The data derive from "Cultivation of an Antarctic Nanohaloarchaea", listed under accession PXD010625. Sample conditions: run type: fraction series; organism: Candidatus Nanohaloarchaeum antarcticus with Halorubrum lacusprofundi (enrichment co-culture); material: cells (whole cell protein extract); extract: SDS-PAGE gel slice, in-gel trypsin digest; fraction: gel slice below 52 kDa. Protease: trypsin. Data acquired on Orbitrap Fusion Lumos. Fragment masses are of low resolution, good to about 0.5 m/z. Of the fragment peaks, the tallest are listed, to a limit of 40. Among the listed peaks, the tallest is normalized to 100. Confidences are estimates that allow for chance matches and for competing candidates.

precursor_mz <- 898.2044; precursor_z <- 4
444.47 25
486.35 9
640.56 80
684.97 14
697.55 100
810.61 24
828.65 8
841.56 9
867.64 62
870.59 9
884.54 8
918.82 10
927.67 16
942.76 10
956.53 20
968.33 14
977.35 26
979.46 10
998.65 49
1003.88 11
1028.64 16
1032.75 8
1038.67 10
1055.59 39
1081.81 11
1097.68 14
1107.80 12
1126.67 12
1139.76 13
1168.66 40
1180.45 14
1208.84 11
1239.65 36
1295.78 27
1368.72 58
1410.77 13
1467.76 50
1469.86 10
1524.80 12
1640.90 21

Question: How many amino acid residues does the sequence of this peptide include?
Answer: Residue count: 36.

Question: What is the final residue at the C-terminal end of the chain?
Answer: Residue: arginine (R).

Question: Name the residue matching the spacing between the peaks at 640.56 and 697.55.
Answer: The peaks are 56.99 apart, matching glycine (G) with residue mass 57.02.

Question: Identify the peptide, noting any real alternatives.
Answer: AFAEDHGLDVLAEVGTNNVAGVDPTVMGIGPVPATR (firm)

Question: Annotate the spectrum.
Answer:
y4	444.47
y6	640.56
y7	697.55
y8	810.61
y9	867.64
y10	998.65
y11	1097.68
y13	1295.78
y14	1410.77
b8	841.56
b9	956.53
b10	1055.59
b11	1168.66
b12	1239.65
b13	1368.72
b13^2	684.97
b14	1467.76
b15	1524.80
b17^2	870.59
b18^2	927.67
b19^2	977.35
b22-H2O^2	1081.81